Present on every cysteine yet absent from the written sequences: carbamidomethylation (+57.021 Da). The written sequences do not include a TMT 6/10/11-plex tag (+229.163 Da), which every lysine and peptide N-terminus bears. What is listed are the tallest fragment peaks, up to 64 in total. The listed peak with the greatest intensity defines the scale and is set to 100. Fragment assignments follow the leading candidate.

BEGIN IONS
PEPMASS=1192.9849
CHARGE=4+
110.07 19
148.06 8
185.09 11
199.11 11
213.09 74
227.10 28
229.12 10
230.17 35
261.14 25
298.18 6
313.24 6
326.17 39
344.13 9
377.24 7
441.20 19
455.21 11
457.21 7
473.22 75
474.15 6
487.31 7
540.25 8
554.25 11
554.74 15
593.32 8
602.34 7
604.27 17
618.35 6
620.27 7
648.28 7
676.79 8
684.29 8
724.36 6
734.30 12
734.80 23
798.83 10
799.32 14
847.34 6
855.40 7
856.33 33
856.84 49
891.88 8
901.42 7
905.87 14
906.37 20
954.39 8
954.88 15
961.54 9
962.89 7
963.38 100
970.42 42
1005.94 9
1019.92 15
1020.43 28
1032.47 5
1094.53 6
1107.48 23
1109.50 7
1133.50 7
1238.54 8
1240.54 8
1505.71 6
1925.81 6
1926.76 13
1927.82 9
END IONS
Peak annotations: 148.06 = y1, 261.14 = y2, 473.22 = y4, 604.27 = y5, 961.54 = y6, 377.24 = b1, 593.32 = b3, 724.36 = b4, 855.40 = b5, 970.42 = b6, 1107.48 = b7, 554.25 = b7++, 1238.54 = b8, 648.28 = b9++, 676.79 = b10++, 734.30 = b11++, 798.83 = b12++, 856.33 = b13++, 905.87 = b14++, 963.38 = b15++, 1019.92 = b16++, 455.21 = y4-H2O, 847.34 = b13-H2O++, 954.39 = b15-H2O++, 185.09 = int. PD-CO, 199.11 = int. PE-CO, 213.09 = int. PD, 227.10 = int. PE, 229.12 = int. DL, 326.17 = int. DLP, 344.13 = int. MPD, 441.20 = int. PEVD, 457.21 = int. MPDL, 487.31 = int. EK, 602.34 = int. DEK, 618.35 = int. EKM, 110.07 = immonium H, 230.17 = cleaved tag, 554.74 = b7++ isotope, 856.84 = b13++ isotope, 906.37 = b14++ isotope, 1020.43 = b16++ isotope
Hits:
- FSEMMDHMGGDEDVDLPEVDGADDDSQDS[Phospho]DDEKMPDLE 0.55
- FSEMMDHMGGDEDVDLPEVDGADDDS[Phospho]QDSDDEKMPDLE 0.40
Measured neutral mass: 4767.910 Da

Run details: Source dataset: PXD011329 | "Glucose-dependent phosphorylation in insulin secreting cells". The sample originates from Rattus norvegicus. The proteins were cleaved with trypsin. Mass spectrometer used: LTQ Orbitrap Elite.